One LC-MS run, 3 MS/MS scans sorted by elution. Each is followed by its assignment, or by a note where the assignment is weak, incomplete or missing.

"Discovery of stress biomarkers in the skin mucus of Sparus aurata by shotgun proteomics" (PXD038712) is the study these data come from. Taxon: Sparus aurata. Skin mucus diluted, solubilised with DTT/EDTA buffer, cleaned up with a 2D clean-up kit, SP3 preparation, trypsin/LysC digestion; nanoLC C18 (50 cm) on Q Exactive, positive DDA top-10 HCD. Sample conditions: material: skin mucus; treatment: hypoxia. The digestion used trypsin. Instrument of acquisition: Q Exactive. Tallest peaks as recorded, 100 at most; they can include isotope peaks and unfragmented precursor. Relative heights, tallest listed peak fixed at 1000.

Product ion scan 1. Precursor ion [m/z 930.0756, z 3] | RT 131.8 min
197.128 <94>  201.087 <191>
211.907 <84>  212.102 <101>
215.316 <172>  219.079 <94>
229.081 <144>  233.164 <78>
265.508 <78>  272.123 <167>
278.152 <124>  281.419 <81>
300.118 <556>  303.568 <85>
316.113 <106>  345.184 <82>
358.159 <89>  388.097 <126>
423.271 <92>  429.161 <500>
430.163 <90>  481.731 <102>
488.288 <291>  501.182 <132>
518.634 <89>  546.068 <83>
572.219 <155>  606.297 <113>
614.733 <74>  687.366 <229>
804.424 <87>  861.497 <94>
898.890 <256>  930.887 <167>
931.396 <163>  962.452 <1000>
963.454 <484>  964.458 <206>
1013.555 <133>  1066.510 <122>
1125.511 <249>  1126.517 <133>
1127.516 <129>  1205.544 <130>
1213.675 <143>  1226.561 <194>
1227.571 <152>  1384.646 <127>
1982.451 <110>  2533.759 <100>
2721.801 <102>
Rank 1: [+42.0106]-ADAELDFQTGDAGASATYPMQC[+57.0215]SALR (confidence 0.90)
Cleavages seen: 8 of 25; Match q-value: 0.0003; Species: Sparus aurata; Neutral mass: 2787.205 Da
Peak annotations:
201.087 → a2
229.081 → b2
272.123 → a3
300.118 → b3
316.113 → int DAE
358.159 → int ELD
429.161 → b4
430.163 → b4 13C
481.731 → y8²⁺
606.297 → y5
962.452 → y8
963.454 → y8 13C
964.458 → y8 13C2
1125.511 → y9
1126.517 → y9 13C
1127.516 → y9 13C2
1226.561 → y10
1227.571 → y10 13C
1384.646 → y12

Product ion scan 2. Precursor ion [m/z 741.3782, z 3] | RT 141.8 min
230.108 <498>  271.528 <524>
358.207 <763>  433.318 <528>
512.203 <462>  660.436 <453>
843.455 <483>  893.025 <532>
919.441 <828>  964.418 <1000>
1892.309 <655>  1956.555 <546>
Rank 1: FC[+57.0215]LPPGEYLILPSTFEPNK (confidence 0.30); FC[+57.0215]LPPGEYLIIPSTFEPNK (confidence 0.30)
Leucine and isoleucine cannot be told apart here.
Neutral mass: 2221.113 Da
Peak annotations (first sequence):
358.207 → y3
919.441 → y8
964.418 → b8

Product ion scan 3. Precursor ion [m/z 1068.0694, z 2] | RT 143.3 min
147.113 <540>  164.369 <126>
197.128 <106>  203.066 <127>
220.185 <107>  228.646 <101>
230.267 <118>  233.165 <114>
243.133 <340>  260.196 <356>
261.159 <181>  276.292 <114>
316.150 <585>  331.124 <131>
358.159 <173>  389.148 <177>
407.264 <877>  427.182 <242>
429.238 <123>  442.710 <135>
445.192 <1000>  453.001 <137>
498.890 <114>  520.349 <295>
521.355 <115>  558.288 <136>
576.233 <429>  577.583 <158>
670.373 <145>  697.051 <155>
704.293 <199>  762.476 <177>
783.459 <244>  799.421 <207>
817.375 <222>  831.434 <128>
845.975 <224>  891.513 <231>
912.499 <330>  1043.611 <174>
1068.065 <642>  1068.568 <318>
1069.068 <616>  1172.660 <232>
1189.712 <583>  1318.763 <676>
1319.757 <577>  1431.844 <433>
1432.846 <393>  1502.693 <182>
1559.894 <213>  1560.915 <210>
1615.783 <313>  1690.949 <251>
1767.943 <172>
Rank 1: SDLEMQIEGLKEELIFLK (confidence 0.99)
Cleavages seen: 14 of 17; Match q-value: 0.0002; Neutral mass: 2134.124 Da
Peak annotations:
147.113 → y1
203.066 → b2
233.165 → int IF-CO
243.133 → int LE
260.196 → y2
261.159 → int IF
316.150 → b3
358.159 → int DLE
389.148 → int EMQ
407.264 → y3
427.182 → b4-H2O
445.192 → b4
520.349 → y4
521.355 → y4 13C
576.233 → b5
704.293 → b6
762.476 → y6
817.375 → b7
845.975 → y14²⁺
891.513 → y7
1068.065 → precursor²⁺
1068.568 → precursor²⁺ 13C
1069.068 → precursor²⁺ 13C2
1189.712 → y10
1318.763 → y11
1319.757 → y11 13C
1431.844 → y12
1432.846 → y12 13C
1502.693 → b13
1559.894 → y13
1615.783 → b14
1690.949 → y14